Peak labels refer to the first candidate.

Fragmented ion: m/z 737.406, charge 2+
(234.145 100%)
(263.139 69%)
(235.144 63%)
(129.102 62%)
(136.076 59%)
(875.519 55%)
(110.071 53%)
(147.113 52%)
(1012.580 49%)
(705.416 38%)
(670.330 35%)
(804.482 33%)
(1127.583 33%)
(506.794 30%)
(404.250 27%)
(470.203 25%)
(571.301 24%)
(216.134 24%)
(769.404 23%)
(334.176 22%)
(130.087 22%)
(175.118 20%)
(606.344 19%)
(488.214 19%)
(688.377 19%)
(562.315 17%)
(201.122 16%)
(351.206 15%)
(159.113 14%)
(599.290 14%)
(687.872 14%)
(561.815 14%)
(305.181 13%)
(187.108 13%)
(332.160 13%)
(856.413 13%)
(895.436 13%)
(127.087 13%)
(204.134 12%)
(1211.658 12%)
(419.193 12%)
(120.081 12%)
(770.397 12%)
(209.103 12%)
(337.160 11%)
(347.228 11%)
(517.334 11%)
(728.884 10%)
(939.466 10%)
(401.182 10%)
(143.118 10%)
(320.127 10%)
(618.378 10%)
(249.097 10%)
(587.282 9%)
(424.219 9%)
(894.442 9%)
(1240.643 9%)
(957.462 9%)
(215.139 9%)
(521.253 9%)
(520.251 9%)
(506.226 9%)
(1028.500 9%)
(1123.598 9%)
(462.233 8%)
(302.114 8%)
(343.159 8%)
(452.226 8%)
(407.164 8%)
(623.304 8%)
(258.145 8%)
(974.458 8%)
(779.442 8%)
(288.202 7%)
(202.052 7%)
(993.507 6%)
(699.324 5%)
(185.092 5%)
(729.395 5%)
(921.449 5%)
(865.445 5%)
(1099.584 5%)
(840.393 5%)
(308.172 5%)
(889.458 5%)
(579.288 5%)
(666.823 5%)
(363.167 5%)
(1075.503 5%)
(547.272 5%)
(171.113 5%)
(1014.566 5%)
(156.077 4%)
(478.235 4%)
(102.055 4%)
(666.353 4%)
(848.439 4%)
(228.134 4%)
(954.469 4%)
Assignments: y1 +K at 147.113, y2 +S at 234.145, y3 +I at 347.228, y4 +G at 404.250, y5 +L at 517.334, y6 +T at 618.378, y7 +S at 705.416, y8 +V at 804.482, y9 +A at 875.519, y10 +H at 1012.580, y10++ at 506.794, y12++ +AQ at 606.344, y13++ +Y at 687.872, b2 +VY at 263.139, b3 +A at 334.176, b4 +Q at 462.233, b5 +H at 599.290, b6 +A at 670.330, b7 +V at 769.404, b11 at 1127.583, y1-H2O at 129.102, y1-NH3 at 130.087, y2-H2O at 216.134, y11-H2O++ at 561.815, b9-H2O at 939.466, a2 at 235.144, a5 at 571.301, a11 at 1099.584, internal-AV-CO at 143.118, internal-VS-CO at 159.113, internal-AV at 171.113, internal-VS at 187.108, internal-IS at 201.122, internal-HA at 209.103, internal-TL at 215.139, internal-AVS at 258.145, internal-HAV at 308.172, internal-AQH at 337.160, internal-YAQ at 363.167, immonium H at 110.071, immonium Y at 136.076, y11-H2O++ iso1 at 562.315, y13++ iso1 at 688.377
Potential peptides:
  VYAQHAVSTLGISK: confident, 99%
PTMs: none | Theoretical neutral mass: 1472.7987 Da | Intensity explained: 70% | Cleavages seen: 13 of 13 | Protein: Inactive hydroxysteroid dehydrogenase-like protein 1 (Hsdl1, Q8BTX9) | Protein positions: 274-287 | Precursor neutral mass: 1472.797 Da

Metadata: Sample: Mus musculus. enzyme=trypsin. Note that the data were acquired on Q Exactive Plus with HCD fragmentation.